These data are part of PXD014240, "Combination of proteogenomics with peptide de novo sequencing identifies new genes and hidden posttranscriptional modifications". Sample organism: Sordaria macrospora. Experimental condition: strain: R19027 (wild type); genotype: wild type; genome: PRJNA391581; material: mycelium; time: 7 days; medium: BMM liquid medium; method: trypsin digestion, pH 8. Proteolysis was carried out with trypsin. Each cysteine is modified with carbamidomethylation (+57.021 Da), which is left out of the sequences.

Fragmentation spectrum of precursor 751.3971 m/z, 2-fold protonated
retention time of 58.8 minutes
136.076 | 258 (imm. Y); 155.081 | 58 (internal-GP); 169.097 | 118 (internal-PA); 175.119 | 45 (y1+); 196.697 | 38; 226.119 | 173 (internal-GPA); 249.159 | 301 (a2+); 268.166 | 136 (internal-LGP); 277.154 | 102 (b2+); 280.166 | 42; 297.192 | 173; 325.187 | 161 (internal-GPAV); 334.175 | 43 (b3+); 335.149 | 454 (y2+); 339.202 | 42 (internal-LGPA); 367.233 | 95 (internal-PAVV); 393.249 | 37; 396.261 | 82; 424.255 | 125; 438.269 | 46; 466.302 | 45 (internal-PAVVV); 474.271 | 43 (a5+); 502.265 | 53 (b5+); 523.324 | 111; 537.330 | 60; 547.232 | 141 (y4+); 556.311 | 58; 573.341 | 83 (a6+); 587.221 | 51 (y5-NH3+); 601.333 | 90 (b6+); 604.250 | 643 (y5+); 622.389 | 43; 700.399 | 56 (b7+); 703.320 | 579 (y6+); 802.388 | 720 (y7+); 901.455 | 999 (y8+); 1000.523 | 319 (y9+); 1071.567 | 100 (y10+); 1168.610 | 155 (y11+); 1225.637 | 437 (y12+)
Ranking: {"YLGPAVVVVGPDCR": "99%"}
Modified residues: only the fixed ones
Formula: C67H108N18O19S
Theoretical neutral mass: 1500.7759 Da
Bond coverage: 11 of 13
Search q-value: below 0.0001